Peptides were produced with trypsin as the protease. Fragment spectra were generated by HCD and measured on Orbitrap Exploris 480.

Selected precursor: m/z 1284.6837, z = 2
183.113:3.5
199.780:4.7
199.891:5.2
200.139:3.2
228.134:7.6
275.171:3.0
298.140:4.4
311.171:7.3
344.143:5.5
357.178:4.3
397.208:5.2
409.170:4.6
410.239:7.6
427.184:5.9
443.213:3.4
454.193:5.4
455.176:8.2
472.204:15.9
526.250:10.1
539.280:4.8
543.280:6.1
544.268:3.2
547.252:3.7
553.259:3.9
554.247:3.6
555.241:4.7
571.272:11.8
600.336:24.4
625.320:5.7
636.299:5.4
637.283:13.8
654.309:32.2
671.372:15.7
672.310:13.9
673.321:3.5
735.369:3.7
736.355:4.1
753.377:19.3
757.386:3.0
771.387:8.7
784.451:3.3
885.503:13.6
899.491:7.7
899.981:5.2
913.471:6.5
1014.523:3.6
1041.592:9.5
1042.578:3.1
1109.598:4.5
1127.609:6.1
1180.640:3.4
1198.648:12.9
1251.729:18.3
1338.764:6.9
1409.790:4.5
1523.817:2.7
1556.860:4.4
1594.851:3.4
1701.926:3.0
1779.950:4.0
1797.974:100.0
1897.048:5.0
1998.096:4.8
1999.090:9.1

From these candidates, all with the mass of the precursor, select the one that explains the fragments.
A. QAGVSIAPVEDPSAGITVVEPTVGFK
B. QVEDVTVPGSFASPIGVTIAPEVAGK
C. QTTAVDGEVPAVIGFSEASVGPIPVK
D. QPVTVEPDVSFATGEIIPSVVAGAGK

Candidate B: QVEDVTVPGSFASPIGVTIAPEVAGK. A count of matched b and y ions gives 0 for A, 19 for B, 1 for C and 1 for D.

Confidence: 99%
Fragment assignments:
- a2, 200.139
- b2, 228.134
- y3, 275.171
- internal-APE, 298.140
- internal-VED, 344.143
- b3, 357.178
- internal-APEV, 397.208
- internal-VEDV, 443.213
- b4-H2O, 454.193
- b4-NH3, 455.176
- b4, 472.204
- a5, 543.280
- internal-PGSFAS, 547.252
- b5-H2O, 553.259
- b5-NH3, 554.247
- b5, 571.272
- y6, 600.336
- b6-H2O, 654.309
- y7, 671.372
- b7-H2O, 753.377
- b7, 771.387
- y8, 784.451
- y9, 885.503
- y19 2+, 899.491
- y11, 1041.592
- y13, 1251.729
- y14, 1338.764
- y15, 1409.790
- y16, 1556.860
- y19-H2O, 1779.950
- y19, 1797.974
- y20, 1897.048
- y21, 1998.096
- y21 M+1, 1999.090